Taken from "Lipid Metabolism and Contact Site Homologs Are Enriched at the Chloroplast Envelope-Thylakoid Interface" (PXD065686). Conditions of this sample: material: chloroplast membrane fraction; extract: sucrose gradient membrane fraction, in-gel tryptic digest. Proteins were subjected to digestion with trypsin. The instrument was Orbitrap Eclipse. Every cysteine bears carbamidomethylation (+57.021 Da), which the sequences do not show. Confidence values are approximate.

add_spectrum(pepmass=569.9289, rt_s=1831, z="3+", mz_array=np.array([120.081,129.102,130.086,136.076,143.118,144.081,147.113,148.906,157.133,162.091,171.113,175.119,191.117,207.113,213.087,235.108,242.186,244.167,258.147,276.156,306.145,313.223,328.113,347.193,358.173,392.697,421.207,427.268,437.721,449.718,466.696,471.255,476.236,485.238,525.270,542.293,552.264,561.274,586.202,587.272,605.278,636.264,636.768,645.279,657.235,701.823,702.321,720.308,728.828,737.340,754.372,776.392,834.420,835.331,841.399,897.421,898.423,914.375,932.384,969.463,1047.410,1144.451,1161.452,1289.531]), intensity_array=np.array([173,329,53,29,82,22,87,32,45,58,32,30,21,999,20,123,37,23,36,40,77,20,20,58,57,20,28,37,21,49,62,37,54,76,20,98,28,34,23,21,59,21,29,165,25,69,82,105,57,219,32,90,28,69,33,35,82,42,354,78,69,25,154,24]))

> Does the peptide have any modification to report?
No reportable modification.

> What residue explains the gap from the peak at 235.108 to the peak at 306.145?
The separation is 71.037, consistent with alanine (A) at residue mass 71.037.

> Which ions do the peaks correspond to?
147.113: y1 | 276.156: y2 | 347.193: y3 | 476.236: y4 | 605.278: y5 | 720.308: y6 | 835.331: y7 | 932.384: y8 | 466.696: y8 2+ | 1047.410: y9 | 1161.452: y10 | 645.279: y11 2+ | 701.823: y12 2+ | 737.340: y13 2+ | 235.108: b2 | 306.145: b3 | 776.392: b7 | 129.102: y1-H2O | 130.086: y1-NH3 | 258.147: y2-H2O | 587.272: y5-H2O | 914.375: y8-H2O | 636.768: y11-NH3 2+ | 728.828: y13-NH3 2+ | 207.113: a2 | 213.087: internal DP | 242.186: internal LK | 313.223: internal ALK | 328.113: internal DPD | 358.173: internal KND | 427.268: internal ALKN | 471.255: internal LKND | 586.202: internal PDDEE | 657.235: internal PDDEEA | 120.081: Imm-F | 702.321: y12 2+ 13C

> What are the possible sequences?
SFALKNDPDDEEAEK
Estimated confidence: very strong
Other candidates: -

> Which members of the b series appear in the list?
b2, b3 and b7.

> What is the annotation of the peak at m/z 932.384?
m/z 932.384, ion y8, the last 8 residues (PDDEEAEK), charge 1+.

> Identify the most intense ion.
Identity of m/z 207.113: a2 - the first 2 residues (SF), charge 1+, minus CO.

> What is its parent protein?
Tripeptidyl-peptidase 2 (KIW84_065364, A0A9D5A9N1, Pisum sativum), residues 1234 to 1248.